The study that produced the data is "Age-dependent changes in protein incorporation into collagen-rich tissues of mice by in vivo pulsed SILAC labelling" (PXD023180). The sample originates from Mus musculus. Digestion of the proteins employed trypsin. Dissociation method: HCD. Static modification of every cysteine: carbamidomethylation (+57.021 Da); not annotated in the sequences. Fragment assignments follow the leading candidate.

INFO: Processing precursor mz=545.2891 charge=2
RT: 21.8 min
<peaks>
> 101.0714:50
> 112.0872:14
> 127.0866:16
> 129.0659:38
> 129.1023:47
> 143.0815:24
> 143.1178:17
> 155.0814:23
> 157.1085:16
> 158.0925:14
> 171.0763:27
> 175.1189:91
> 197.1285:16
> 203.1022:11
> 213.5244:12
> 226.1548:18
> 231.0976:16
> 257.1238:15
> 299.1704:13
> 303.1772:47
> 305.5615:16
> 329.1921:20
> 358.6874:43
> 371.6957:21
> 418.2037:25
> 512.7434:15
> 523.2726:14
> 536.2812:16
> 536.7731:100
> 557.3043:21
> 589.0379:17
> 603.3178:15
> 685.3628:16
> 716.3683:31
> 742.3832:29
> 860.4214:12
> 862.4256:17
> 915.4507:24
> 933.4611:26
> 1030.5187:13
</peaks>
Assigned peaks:
175.1189	y1 +R
862.4256	y7
933.4611	y8 +A
557.3043	b5
685.3628	b6 +Q
915.4507	b8 +TE
157.1085	y1-H2O
158.0925	y1-NH3
536.2812	prec-H2O 2+
536.7731	prec-NH3 2+
101.0714	imm. Q
112.0872	imm. R-NH3
Best match: RASLEQTER
Estimated confidence: near certain, 99%
Modified residues: none
Molecular formula: C43H76N16O17
Theoretical neutral mass: 1088.5574 Da
Mass error: +5.7 ppm
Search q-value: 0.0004
Source protein: Myosin-4 (Myh4, Q5SX39)
Position in protein: 1693-1701
Species: Mus musculus
Neutral mass: 1088.564 Da
Peptide ends: one end was not made by the enzyme